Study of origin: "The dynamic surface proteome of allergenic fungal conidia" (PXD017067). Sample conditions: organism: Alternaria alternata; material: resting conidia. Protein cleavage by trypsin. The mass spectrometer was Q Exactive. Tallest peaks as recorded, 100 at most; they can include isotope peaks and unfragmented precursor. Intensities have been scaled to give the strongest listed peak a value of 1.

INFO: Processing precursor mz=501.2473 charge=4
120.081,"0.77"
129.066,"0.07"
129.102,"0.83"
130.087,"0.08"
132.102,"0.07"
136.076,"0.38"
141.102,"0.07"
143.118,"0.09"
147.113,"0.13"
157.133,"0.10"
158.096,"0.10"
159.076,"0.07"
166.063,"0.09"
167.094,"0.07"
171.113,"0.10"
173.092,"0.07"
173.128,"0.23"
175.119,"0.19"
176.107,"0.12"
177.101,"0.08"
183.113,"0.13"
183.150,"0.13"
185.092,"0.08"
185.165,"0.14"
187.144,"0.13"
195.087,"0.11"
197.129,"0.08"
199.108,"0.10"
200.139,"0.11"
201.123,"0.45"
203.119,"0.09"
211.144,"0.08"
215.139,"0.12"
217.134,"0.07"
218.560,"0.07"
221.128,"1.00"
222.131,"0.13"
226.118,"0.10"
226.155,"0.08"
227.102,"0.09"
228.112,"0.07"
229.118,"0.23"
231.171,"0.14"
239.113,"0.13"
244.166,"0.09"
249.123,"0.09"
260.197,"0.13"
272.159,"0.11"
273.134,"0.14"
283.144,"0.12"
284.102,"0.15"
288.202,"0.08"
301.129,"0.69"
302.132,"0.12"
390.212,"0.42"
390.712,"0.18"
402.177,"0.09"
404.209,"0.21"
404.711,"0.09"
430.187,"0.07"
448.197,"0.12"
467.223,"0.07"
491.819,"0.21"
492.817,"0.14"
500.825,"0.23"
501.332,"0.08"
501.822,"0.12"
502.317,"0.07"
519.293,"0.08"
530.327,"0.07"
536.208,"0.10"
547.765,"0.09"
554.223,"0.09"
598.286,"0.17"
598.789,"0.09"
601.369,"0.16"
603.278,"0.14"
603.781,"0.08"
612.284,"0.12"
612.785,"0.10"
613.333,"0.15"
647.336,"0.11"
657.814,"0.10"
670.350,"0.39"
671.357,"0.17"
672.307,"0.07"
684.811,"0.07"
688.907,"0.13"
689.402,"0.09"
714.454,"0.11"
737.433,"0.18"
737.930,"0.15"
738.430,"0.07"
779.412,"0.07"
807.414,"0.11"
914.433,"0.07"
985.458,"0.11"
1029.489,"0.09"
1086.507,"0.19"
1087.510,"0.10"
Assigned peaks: none made
Call: no confident match
Neutral mass: 2000.960 Da